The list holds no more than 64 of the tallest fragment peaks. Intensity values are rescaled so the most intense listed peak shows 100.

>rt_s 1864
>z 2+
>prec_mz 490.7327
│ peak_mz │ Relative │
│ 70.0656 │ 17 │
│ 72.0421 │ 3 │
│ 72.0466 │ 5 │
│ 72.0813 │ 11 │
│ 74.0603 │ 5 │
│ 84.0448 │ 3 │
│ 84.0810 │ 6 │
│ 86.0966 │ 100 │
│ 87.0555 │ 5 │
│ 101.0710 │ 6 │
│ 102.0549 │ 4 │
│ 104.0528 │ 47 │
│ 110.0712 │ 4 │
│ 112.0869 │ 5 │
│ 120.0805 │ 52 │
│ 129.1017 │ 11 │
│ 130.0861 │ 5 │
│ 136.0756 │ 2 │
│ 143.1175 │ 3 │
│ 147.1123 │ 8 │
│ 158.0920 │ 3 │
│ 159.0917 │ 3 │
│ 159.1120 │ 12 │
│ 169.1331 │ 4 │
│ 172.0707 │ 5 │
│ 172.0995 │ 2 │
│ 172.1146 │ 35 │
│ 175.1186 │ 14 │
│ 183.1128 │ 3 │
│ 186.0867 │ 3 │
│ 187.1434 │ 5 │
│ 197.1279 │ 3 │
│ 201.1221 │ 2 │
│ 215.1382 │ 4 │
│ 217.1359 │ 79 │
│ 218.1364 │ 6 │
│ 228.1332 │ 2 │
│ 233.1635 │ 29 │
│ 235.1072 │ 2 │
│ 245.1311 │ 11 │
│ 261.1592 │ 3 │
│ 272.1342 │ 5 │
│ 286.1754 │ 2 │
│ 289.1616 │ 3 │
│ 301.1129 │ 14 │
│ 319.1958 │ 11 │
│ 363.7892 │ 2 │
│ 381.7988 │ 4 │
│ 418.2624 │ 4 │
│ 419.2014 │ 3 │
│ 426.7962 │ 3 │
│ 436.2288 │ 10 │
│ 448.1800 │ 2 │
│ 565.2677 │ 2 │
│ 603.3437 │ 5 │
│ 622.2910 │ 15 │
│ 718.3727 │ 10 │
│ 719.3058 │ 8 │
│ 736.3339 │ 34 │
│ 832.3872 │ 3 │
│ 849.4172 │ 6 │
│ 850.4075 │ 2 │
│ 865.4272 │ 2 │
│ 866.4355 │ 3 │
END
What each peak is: 175.1186 -> y1+ +R, 289.1616 -> y2+ +N, 436.2288 -> y3+ +F, 565.2677 -> y4+ +E, 622.2910 -> y5+ +G, 736.3339 -> y6+ +N, 849.4172 -> y7+ +L, 245.1311 -> b2+ +ML, 158.0920 -> y1-NH3+, 272.1342 -> y2-NH3+, 419.2014 -> y3-NH3+, 719.3058 -> y6-NH3+, 832.3872 -> y7-NH3+, 217.1359 -> a2+, 172.0707 -> NG internal, 228.1332 -> LN internal, 301.1129 -> NGE internal, 448.1800 -> NGEF internal, 84.0448 -> E-H2O immonium, 86.0966 -> L/I immonium, 87.0555 -> N immonium, 102.0549 -> E immonium, 104.0528 -> M immonium, 112.0869 -> R-NH3 immonium, 120.0805 -> F immonium
Top candidate: MLNGEFNR - secure
PTMs: none; Molecular formula: C41H65N13O13S; Precursor error: -3.8 ppm; Explained intensity: 64%; Cleavages seen: 7 of 7; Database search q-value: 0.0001; Organism: Nitrospira moscoviensis; Neutral mass: 979.451 Da; Stretches of unproven order: none
Probably mixed in: LFDGQVTAK, 2+, precursor 489.76. Ions: 147.1123 -> y1+, 261.1592 -> b2+, 319.1958 -> y3+, 418.2624 -> y4+, 603.3437 -> y6+, 718.3727 -> y7+

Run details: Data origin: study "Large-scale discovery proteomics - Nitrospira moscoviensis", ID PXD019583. This one is from Nitrospira moscoviensis. Experimental condition: run type: fraction series; strain: M-1; genome: NZ_CP011801.1; material: cells; medium: NOB mineral salts medium with nitrite; setting: membrane bioreactor, steady state; extract: soluble protein fraction, high pH reversed-phase fractionated; fraction: high pH fraction 4. Protein digestion was performed with trypsin. The measurements were made on Q Exactive.